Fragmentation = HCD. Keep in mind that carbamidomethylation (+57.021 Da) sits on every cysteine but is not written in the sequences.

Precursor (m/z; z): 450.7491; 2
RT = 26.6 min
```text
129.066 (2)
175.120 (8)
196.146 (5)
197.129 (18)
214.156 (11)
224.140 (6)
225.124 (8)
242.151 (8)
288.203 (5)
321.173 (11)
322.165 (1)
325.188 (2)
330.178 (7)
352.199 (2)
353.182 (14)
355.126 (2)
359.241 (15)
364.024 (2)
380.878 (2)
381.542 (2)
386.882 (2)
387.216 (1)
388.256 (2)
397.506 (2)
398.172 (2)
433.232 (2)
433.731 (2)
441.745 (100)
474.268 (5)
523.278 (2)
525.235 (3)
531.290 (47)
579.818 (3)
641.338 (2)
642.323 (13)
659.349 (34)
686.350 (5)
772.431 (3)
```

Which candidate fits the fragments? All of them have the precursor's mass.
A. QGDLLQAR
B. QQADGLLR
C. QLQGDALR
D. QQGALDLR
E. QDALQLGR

C = QLQGDALR.

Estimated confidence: secure, 99%
Fragment annotation: 175.120 [y1], 288.203 [y2], 359.241 [y3], 474.268 [y4], 531.290 [y5], 659.349 [y6], 330.178 [y6(2+)], 772.431 [y7], 242.151 [b2], 641.338 [y6-H2O], 642.323 [y6-NH3], 321.173 [y6-H2O(2+)], 224.140 [b2-H2O], 225.124 [b2-NH3], 352.199 [b3-H2O], 353.182 [b3-NH3], 525.235 [b5-NH3], 214.156 [a2], 441.745 [p-H2O(2+)]